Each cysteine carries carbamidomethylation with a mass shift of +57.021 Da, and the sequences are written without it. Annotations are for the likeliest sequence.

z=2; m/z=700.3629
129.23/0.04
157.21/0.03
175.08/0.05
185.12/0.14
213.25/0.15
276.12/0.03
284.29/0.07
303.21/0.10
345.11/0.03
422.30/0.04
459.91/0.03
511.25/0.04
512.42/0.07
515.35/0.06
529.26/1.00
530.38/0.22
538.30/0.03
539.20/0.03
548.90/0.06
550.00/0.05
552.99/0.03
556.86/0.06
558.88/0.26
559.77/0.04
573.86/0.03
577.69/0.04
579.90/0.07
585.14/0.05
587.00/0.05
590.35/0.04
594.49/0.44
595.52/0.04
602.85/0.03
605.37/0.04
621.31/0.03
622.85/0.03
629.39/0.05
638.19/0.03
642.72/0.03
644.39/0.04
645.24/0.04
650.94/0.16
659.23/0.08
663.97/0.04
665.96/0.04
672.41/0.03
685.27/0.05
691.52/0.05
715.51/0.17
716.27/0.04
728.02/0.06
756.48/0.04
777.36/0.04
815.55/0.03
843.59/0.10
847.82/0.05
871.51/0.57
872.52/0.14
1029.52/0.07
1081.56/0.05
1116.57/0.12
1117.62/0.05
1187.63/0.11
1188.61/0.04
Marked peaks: 175.08 [y1], 303.21 [y3], 529.26 [y5], 644.39 [y6], 715.51 [y7], 843.59 [y8], 422.30 [y8^2], 1029.52 [y10], 515.35 [y10^2], 1116.57 [y11], 558.88 [y11^2], 1187.63 [y12], 594.49 [y12^2], 650.94 [y13^2], 213.25 [b2], 284.29 [b3], 756.48 [b8], 871.51 [b9], 157.21 [y1-H2O], 511.25 [y5-H2O], 185.12 [a2], 691.52 [p-H2O^2], 530.38 [y5 isotope], 872.52 [b9 isotope], 1117.62 [y11 isotope], 1188.61 [y12 isotope]
Candidate peptides:
1) VLASGEKADPEAGR | 99%
PTMs: none | Elemental formula: C58H98N18O22 | Backbone bonds with an ion: 10 of 13 | Protein match: Protein translocase subunit SecA (secA, B7KUB4) | Taxon: Methylorubrum extorquens | Neutral mass: 1398.711 Da | Stretches of unproven order: G5-E6, P10-E11, A12-G13

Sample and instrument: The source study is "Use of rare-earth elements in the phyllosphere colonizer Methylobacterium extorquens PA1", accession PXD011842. The sample is from Methylorubrum extorquens PA1. Sample details: strain: PA1; material: bacterial cells. Cleavage enzyme: trypsin. The spectra come from Orbitrap Fusion, and fragmentation was by HCD. Fragments were measured at unit resolution, so match them within 0.5 m/z.